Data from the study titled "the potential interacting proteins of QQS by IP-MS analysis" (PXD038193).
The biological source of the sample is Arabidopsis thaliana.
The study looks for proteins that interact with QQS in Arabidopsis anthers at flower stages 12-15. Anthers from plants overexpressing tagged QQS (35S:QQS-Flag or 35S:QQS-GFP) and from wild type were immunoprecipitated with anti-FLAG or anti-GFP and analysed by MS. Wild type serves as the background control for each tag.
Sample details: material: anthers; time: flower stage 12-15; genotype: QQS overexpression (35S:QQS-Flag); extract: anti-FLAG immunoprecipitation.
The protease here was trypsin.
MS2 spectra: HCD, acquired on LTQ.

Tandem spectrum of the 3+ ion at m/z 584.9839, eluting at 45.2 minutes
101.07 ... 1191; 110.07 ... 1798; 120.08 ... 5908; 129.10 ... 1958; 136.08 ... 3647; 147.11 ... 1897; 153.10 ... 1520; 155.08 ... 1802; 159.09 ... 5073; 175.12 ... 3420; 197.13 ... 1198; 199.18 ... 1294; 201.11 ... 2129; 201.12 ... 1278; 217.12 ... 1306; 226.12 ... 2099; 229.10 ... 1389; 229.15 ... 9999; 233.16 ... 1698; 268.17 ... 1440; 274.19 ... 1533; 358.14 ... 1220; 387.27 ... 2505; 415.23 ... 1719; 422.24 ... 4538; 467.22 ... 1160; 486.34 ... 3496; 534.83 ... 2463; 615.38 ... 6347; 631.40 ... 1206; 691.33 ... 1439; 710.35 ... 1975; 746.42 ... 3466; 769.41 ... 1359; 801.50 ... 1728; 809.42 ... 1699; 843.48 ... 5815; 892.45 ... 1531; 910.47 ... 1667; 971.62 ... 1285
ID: GSVLSHEVTPMEVLVR
Probability: 0.99
Other contenders: n/a
Monoisotopic mass: 1751.9240 Da
Bond coverage: 9 of 15
Precursor neutral mass: 1751.930 Da
Residues the ladder does not order: G1-E7
Peaks accounted for: imm(H) 110.07; y1 175.12; internal PM-CO 201.11; internal LS 201.12; b3-H2O 226.12; internal PM 229.10; y2 274.19; internal PME 358.14; y3 387.27; y7++ 422.24; internal LSHE 467.22; y4 486.34; y5 615.38; b7 710.35; y6 746.42; b8 809.42; y7 843.48; b9-H2O 892.45; b9 910.47